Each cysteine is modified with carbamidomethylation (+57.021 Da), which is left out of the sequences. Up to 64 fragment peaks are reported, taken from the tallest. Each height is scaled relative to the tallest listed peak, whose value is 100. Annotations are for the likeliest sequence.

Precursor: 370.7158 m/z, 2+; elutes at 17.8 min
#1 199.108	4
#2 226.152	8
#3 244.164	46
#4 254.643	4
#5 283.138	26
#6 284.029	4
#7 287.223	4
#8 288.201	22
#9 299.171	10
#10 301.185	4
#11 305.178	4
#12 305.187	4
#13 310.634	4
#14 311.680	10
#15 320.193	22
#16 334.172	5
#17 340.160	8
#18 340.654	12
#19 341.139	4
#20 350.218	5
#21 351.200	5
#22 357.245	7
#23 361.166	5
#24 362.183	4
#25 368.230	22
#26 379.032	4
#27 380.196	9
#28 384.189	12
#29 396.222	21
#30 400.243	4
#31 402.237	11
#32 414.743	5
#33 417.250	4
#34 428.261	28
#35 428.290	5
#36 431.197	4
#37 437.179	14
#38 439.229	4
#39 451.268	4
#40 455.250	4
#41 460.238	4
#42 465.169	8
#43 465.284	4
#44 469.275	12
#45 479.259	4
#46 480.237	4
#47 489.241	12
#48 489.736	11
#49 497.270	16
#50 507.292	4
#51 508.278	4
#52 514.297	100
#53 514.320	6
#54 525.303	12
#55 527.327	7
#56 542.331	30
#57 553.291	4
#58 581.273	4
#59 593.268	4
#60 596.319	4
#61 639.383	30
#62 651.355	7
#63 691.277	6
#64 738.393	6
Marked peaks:
- 244.16: y2
- 357.25: y3
- 428.29: y4
- 542.33: y5
- 639.38: y6
- 320.19: y6++
- 199.11: b2
- 384.19: b4
- 497.27: b5
- 525.30: y5-NH3
- 311.68: y6-NH3++
- 479.26: b5-H2O
- 480.24: b5-NH3
- 469.28: a5
- 283.14: int(PNA)
- 299.17: int(NAI)
- 396.22: int(PNAI)
Best match: TPNAIPK
How sure: 98%
Chemical formula: C33H57N9O10
Theoretical neutral mass: 739.4228 Da
Error: -7.8 ppm
Bonds covered: 5 of 6
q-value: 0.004
Cleavage: one end was not made by the enzyme
Order taken from the database: P6-K7

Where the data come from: Organism: Homo sapiens. Experimental condition: strain: FreeStyle 293-F; material: cells; treatment: vehicle (DMSO); time: 10 min. enzyme=trypsin.